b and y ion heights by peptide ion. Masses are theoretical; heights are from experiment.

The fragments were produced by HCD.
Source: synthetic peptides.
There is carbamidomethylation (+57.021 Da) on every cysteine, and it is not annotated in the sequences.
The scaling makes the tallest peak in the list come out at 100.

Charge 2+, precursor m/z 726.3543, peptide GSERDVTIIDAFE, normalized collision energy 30
148.060 19 y_1
295.129 88 y_2
366.166 5 y_3
373.177 5 b_7²⁺
429.719 14 b_8²⁺
486.261 10 b_9²⁺
543.775 32 b_10²⁺
594.277 5 y_5
644.300 15 b_6
745.348 34 b_7
858.432 72 b_8
971.516 39 b_9
1086.543 68 b_10
1157.580 100 b_11
1304.648 5 b_12

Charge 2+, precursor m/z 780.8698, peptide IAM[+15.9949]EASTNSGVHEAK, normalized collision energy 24
218.150 18 y_2
332.164 27 b_3
347.193 18 y_3
461.206 27 b_4
484.251 45 y_4
515.252 18 y_10²⁺
532.244 18 b_5
640.341 9 y_6
672.298 18 b_13²⁺
688.809 100 y_13²⁺
724.328 36 y_14²⁺
841.416 18 y_8
942.464 27 y_9
1029.496 64 y_10
1100.533 36 y_11
1214.547 18 b_12
1229.576 45 y_12
1343.590 9 b_13

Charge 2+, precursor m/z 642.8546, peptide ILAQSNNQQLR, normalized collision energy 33
175.119 24 y_1
227.175 75 b_2
288.203 16 y_2
298.213 13 b_3
416.262 17 y_3
426.271 2 b_4
430.223 2 y_7²⁺
494.252 13 y_8²⁺
529.771 11 y_9²⁺
544.320 14 y_4
586.313 5 y_10²⁺
658.363 21 y_5
772.406 36 y_6
859.438 99 y_7
869.448 1 b_8
987.497 42 y_8
1058.534 100 y_9
1171.618 9 y_10

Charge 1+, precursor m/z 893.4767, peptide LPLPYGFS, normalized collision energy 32
211.144 31 b_2
324.228 11 b_3
421.281 11 b_4
473.203 10 y_4
570.256 100 y_5
683.340 11 y_6
780.393 13 y_7

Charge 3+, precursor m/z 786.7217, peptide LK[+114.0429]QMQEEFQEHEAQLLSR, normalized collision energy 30
175.119 18 y_1
262.151 21 y_2
356.229 42 b_2
372.197 3 b_5²⁺
375.235 18 y_3
436.718 2 b_6²⁺
477.262 23 y_8²⁺
484.288 36 b_3
488.319 18 y_4
541.783 6 y_9²⁺
605.812 6 y_10²⁺
615.328 8 b_4
616.378 20 y_5
679.347 30 y_11²⁺
687.415 53 y_6
743.868 26 y_12²⁺
808.389 37 y_13²⁺
816.457 51 y_7
836.375 3 b_12²⁺
872.429 39 b_6
935.923 3 b_14²⁺
937.939 100 y_15²⁺
953.516 51 y_8
992.465 3 b_15²⁺
1001.472 7 b_7
1001.968 90 y_16²⁺
1082.559 35 y_9
1123.037 8 y_17²⁺
1148.541 3 b_8
1210.617 20 y_10
1357.686 15 y_11
1405.642 2 b_10
1486.729 7 y_12
1615.771 4 y_13
1743.830 3 y_14

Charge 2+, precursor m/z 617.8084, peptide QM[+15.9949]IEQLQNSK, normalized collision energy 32
147.113 30 y_1
234.145 58 y_2
276.101 35 b_2
348.188 75 y_3
389.185 7 b_3
476.246 48 y_4
480.261 4 y_8²⁺
518.228 8 b_4
589.330 76 y_5
646.286 4 b_5
717.389 62 y_6
759.371 4 b_6
846.432 100 y_7
887.429 1 b_7
959.516 86 y_8
1088.504 4 b_9
1106.551 6 y_9

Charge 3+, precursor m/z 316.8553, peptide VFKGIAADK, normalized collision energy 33
147.113 100 y_1
262.140 92 y_2
333.177 65 y_3
351.711 12 y_7²⁺
404.214 62 y_4
432.261 10 b_4
517.298 12 y_5
574.320 91 y_6
702.414 17 y_7

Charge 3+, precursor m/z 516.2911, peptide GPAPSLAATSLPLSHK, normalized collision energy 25
155.081 27 b_2
226.119 28 b_3
284.172 2 y_2
291.174 12 y_5²⁺
347.716 2 y_6²⁺
371.204 2 y_3
441.756 3 y_8²⁺
484.288 2 y_4
512.793 2 y_10²⁺
523.287 4 b_6
569.335 3 y_11²⁺
581.341 45 y_5
594.325 4 b_7
612.851 6 y_12²⁺
661.377 100 y_13²⁺
665.362 5 b_8
694.425 5 y_6
696.896 35 y_14²⁺
766.409 1 b_9
781.457 9 y_7
853.441 6 b_10
882.504 8 y_8
953.541 6 y_9
966.525 1 b_11
1024.579 4 y_10

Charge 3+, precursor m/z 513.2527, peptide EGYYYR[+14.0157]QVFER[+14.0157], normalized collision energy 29
187.071 2 b_2
189.135 7 y_1
233.126 1 y_3²⁺
318.177 3 y_2
431.748 24 y_6²⁺
465.246 23 y_3
513.280 100 y_7²⁺
564.314 7 y_4
594.812 71 y_8²⁺
676.343 20 y_9²⁺
692.373 6 y_5
704.854 14 y_10²⁺